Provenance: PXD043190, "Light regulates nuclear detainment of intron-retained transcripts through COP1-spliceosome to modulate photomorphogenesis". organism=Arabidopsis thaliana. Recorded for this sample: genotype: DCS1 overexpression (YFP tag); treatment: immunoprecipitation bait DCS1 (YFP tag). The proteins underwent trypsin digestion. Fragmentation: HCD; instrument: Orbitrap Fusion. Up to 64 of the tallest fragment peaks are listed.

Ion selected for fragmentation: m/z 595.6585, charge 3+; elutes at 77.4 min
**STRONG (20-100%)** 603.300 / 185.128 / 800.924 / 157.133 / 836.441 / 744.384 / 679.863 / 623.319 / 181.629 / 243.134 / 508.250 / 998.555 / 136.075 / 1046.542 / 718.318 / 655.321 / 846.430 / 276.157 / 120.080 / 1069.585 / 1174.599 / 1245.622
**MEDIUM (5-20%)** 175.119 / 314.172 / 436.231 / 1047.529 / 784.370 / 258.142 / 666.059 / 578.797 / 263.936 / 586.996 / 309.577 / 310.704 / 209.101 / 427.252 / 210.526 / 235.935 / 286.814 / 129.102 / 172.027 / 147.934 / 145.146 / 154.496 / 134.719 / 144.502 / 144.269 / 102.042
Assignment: IALELAQSLKDPTEEK - 0.99
Mods: none | Elemental formula: C78H133N19O28 | Precursor mass error: -1.7 ppm | Intensity explained: 63% | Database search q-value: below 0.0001 | Precursor neutral mass: 1783.954 Da
Explained peaks: [(276.157, "y2"), (603.300, "y5"), (718.318, "y6"), (846.430, "y7"), (1046.542, "y9"), (1174.599, "y10"), (1245.622, "y11"), (623.319, "y11 2+"), (679.863, "y12 2+"), (744.384, "y13 2+"), (800.924, "y14 2+"), (836.441, "y15 2+"), (185.128, "b2"), (427.252, "b4"), (129.102, "y1-H2O"), (258.142, "y2-H2O"), (578.797, "y10-H2O 2+"), (157.133, "a2"), (243.134, "int LE"), (314.172, "int ALE")]